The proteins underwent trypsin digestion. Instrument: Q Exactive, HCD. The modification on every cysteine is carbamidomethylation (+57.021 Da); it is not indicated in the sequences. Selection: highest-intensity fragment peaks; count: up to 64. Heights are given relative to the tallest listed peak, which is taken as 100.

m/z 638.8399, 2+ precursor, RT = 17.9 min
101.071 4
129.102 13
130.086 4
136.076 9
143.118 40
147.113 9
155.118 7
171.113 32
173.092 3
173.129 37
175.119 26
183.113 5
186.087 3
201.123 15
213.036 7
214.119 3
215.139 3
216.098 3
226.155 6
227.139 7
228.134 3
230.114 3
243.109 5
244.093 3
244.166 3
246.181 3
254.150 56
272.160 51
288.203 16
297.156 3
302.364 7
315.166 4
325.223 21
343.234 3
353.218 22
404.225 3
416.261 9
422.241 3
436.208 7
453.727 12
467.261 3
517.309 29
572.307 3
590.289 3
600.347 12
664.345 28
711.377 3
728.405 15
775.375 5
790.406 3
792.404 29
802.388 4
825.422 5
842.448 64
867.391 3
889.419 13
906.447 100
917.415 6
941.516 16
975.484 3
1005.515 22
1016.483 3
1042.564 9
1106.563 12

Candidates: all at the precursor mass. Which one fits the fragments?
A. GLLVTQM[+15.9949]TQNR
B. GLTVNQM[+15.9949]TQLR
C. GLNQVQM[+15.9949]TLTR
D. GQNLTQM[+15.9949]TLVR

Answer: B
Count of matched b and y ions: 3 for A, 12 for B, 3 for C and 2 for D.

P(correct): 99%
Ion assignments:
- y(7), 906.447
- y(7)-CH4SO, 842.448
- b(3)-H2O, 254.150
- b(3), 272.160
- a(2), 143.118
- int(TV-CO), 173.129
- b(2), 171.113
- y(6), 792.404
- y(4), 517.309
- y(5), 664.345
- y(1), 175.119
- b(4)-H2O, 353.218
- y(8), 1005.515
- y(2), 288.203
- y(8)-CH4SO, 941.516
- y(6)-CH4SO, 728.405
- int(TV), 201.123
- y(7)-NH3, 889.419
- y(7)^2+, 453.727
- y(9), 1106.563
- y(5)-CH4SO, 600.347
- y(3), 416.261
- y(9)-CH4SO, 1042.564
- int(NQ), 243.109
- y(6)-NH3, 775.375
- int(TV-H2O), 183.113
- int(TVN), 315.166
- immonium Q, 101.071
- int(VN), 214.119
- int(TQ), 230.114
- int(TVN-H2O), 297.156
- a(3), 244.166
- b(5)-H2O, 467.261
- int(LT), 215.139